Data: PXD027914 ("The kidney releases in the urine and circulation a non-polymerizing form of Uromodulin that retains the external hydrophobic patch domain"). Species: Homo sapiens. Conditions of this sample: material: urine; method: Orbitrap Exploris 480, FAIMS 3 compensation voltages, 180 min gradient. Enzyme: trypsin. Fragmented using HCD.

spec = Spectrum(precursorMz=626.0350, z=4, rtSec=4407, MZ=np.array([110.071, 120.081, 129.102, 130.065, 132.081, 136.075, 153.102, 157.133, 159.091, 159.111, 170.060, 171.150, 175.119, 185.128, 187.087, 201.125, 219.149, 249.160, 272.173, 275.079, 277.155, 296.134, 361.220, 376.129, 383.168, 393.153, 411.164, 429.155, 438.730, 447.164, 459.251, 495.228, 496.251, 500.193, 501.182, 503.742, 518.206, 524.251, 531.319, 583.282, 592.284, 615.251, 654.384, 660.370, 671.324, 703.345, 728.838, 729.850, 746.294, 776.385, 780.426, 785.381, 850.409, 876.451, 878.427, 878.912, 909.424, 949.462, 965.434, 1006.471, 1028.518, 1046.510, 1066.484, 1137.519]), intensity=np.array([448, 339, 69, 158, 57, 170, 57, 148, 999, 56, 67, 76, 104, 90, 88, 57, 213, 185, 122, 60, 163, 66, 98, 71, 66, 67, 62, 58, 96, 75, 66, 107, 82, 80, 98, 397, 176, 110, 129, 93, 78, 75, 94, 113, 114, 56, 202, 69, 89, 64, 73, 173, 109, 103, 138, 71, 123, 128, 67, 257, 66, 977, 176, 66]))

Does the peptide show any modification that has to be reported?
Yes. To be listed: carbamidomethylation on C1 and deamidation on N10.

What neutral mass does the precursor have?
The neutral mass is 2500.111 Da, from (m/z − 1.00728) × 4.

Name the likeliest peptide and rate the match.
C(cam)NTAAPMWLN(deam)GTHPSSDEGIVSR (99%)

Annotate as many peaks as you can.
175.119 = y1 | 361.220 = y3 | 531.319 = y5 | 660.370 = y6 | 949.462 = y9 | 1046.510 = y10 | 592.284 = y11^2 | 671.324 = y13^2 | 728.838 = y14^2 | 785.381 = y15^2 | 878.427 = y16^2 | 275.079 = b2 | 376.129 = b3 | 447.164 = b4 | 518.206 = b5 | 615.251 = b6 | 746.294 = b7 | 1028.518 = y10-H2O | 583.282 = y11-H2O^2 | 776.385 = y15-H2O^2 | 429.155 = b4-H2O | 500.193 = b5-H2O | 501.182 = b5-NH3 | 296.134 = int. GTH | 411.164 = int. N(deam)GTH | 110.071 = H immonium | 159.091 = W immonium

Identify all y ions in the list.
y1, y3, y5, y6, y9, y10, y11, y13, y14, y15 and y16.

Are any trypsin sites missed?
Zero.